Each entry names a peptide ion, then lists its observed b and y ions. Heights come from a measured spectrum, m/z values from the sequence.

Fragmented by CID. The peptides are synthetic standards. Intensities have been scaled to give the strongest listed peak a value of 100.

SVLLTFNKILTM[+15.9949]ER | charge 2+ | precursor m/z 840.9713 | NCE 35
300.1918	27	b3
304.1616	6	y2
413.2758	10	b4
451.1969	14	y3
452.2686	6	b8++
508.8106	2	b9++
510.7790	3	y8++
514.3235	10	b5
552.2446	60	y4
565.3526	1	b10++
584.3132	6	y9++
634.8370	42	y10++
661.3920	4	b6
665.3287	79	y5
689.3942	3	b12++
691.3790	52	y11++
747.9211	100	y12++
753.9155	1	b13++
775.4349	6	b7
778.4128	93	y6
797.4553	9	y13++
903.5298	10	b8
906.5077	41	y7
1016.6139	57	b9
1020.5507	57	y8
1129.6980	34	b10
1167.6190	66	y9
1230.7456	8	b11
1268.6667	77	y10
1377.7810	2	b12
1381.7509	15	y11
1494.8348	4	y12
1506.8236	10	b13

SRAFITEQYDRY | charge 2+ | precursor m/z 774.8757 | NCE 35
244.1404	5	b2
315.1775	3	b3
338.1823	49	y2
403.2138	1	b7++
437.1905	1	y6++
453.2092	4	y3
462.2459	7	b4
467.2431	1	b8++
544.2563	1	y8++
548.7747	3	b9++
575.3300	22	b5
606.2882	1	b10++
616.2725	8	y4
676.3777	12	b6
684.3387	32	b11++
731.3597	4	y11++
744.3311	38	y5
805.4203	42	b7
873.3737	13	y6
933.4789	22	b8
974.4214	45	y7
1087.5055	19	y8
1096.5422	12	b9
1211.5691	100	b10
1234.5739	14	y9
1305.6110	33	y10

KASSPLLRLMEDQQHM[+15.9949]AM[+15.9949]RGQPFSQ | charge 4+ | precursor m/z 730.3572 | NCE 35
234.1084	6	y2
236.1317	1	b5++
285.1800	1	b8+++
287.1714	1	b3
374.2034	1	b4
381.1768	1	y3
410.2090	1	y7++
427.2664	1	b8++
441.1974	1	y11+++
471.2562	1	b5
478.2296	29	y4
483.7267	1	y8++
483.8084	1	b9++
483.8836	1	y12+++
519.2453	1	y9++
533.2838	1	b14+++
549.3286	2	b10++
578.9700	7	b15+++
584.3402	2	b6
592.7630	1	y10++
607.9263	1	y15+++
613.8499	4	b11++
627.9818	4	b16+++
651.6064	5	y16+++
651.6609	5	b17+++
661.2924	7	y11++
663.3097	6	y6
671.3634	22	b12++
697.4243	2	b7
700.6727	9	b18+++
735.3927	1	b13++
741.3348	1	y18+++
752.7064	2	b19+++
771.7136	14	b20+++
789.3510	8	y13++
799.4219	11	b14++
814.3997	100	b21+++
816.7242	3	y20+++
819.4108	1	y7
846.7507	8	b22+++
846.8645	8	y14++
849.0751	9	y21+++
853.5254	5	b8
867.9514	3	b15++
878.0858	3	y22+++
895.7734	51	b23+++
911.3858	4	y15++
924.7841	61	b24+++
941.4691	2	b16++
966.4462	3	y8
966.6095	3	b9
976.9060	1	y16++
976.9877	1	b17++
1033.4481	1	y17++
1037.4833	4	y9
1050.5054	1	b18++
1128.5559	1	b19++
1157.0667	6	b20++
1168.0406	1	y19++
1184.5187	3	y10
1221.0959	1	b21++
1224.5826	1	y20++
1226.6925	1	b11
1269.6223	1	b22++
1316.6251	1	y22++
1321.5776	1	y11
1341.7195	1	b12
1343.1565	1	b23++
1469.7781	1	b13

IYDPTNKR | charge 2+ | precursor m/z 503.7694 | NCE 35
175.1190	2	y1
259.6559	1	y4++
277.1547	15	b2
303.2139	2	y2
308.1823	33	y5++
365.6957	36	y6++
392.1816	35	b3
416.7136	1	b7++
417.2568	2	y3
447.2274	33	y7++
489.2344	1	b4
518.3045	4	y4
590.2820	1	b5
615.3573	100	y5
704.3250	1	b6
730.3842	68	y6
832.4199	1	b7
893.4476	7	y7

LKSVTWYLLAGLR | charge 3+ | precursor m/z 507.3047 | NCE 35
165.1128	1	b3++
173.1159	1	y3++
175.1190	4	y1
208.6344	1	y4++
242.1863	4	b2
265.1708	13	b5++
265.1765	13	y5++
288.2030	9	y2
321.7185	8	y6++
329.2183	1	b3
345.2245	100	y3
358.2105	2	b6++
403.2502	5	y7++
416.2616	93	y4
428.2867	3	b4
439.7422	10	b7++
496.2842	43	b8++
496.2898	43	y8++
529.3344	60	b5
529.3456	60	y5
546.8137	4	y9++
552.8262	52	b9++
588.3448	68	b10++
596.3478	1	y10++
616.8555	5	b11++
642.4297	14	y6
673.3976	5	b12++
703.9114	6	y12++
715.4138	5	b6
805.4930	4	y7
878.4771	7	b7
991.5612	9	b8
991.5724	9	y8
1092.6200	1	y9
1104.6451	2	b9
1191.6885	1	y10
1232.7037	1	b11

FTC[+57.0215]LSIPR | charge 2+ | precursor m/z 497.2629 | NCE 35
175.1190	4	y1
249.1234	28	b2
272.1717	78	y2
293.1896	1	y5++
373.2049	72	y6++
385.2558	34	y3
409.1540	20	b3
423.7287	16	y7++
472.2878	81	y4
522.2381	22	b4
585.3719	48	y5
609.2701	14	b5
722.3542	17	b6
745.4025	100	y6
819.4069	1	b7
846.4502	4	y7

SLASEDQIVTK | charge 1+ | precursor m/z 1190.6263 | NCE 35
347.2289	6	y3
359.1925	1	b4
460.3130	51	y4
488.2351	8	b5
588.3715	89	y5
603.2620	18	b6
703.3985	47	y6
731.3206	49	b7
832.4411	22	y7
844.4047	100	b8
919.4731	54	y8
943.4731	47	b9
990.5102	64	y9
1044.5208	25	b10
1103.5942	4	y10

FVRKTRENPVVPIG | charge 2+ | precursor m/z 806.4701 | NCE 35
247.1441	1	b2
286.1761	13	y3
385.2445	3	y4
403.2452	9	b3
459.2694	4	b7++
484.3130	1	y5
516.2909	11	b8++
531.3401	4	b4
541.3036	1	y10++
564.8173	3	b9++
581.3657	4	y6
605.3511	13	y11++
614.3515	40	b10++
632.3879	7	b5
663.8857	100	b11++
683.4017	7	y12++
695.4086	4	y7
712.4120	10	b12++
732.9359	4	y13++
768.9541	27	b13++
788.4890	56	b6
824.4512	1	y8
917.5316	4	b7
980.5524	4	y9
1031.5745	8	b8
1081.6000	6	y10
1128.6272	1	b9
1209.6949	17	y11
1227.6957	2	b10
1326.7640	6	b11
1365.7961	1	y12